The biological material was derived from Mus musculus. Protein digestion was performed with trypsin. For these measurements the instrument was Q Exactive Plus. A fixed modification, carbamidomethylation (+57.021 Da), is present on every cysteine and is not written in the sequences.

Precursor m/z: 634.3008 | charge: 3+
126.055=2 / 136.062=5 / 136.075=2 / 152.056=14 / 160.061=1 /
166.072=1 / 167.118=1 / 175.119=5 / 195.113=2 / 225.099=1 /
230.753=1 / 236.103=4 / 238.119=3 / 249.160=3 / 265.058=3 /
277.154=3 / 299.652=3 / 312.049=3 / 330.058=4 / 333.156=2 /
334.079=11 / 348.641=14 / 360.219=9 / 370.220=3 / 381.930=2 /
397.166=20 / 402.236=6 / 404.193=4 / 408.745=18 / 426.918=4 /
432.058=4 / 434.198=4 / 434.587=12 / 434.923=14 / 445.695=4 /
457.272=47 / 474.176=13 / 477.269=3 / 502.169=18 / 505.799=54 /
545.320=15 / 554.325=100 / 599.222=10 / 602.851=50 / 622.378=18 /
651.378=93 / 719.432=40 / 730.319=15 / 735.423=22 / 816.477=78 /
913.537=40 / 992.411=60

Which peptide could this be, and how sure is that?
S[Phospho]PS[Phospho]PAPPPPPPPPPPRR
Conf.: secure, 99%

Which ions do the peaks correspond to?
167.118 → int. PP-CO
175.119 → y1+
195.113 → int. PP
265.058 → b2+
334.079 → b3-H3PO4+
360.219 → y6++
408.745 → y7++
432.058 → b3+
457.272 → y8++
502.169 → b5-H3PO4+
505.799 → y9++
545.320 → int. PPPPR
554.325 → y10++
599.222 → b6-H3PO4+
602.851 → y11++
622.378 → y5+
651.378 → y12++
719.432 → y6+
735.423 → y14++
816.477 → y7+
913.537 → y8+

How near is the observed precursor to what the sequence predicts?
Against the calculated m/z of 634.3005, the error is +0.4 ppm.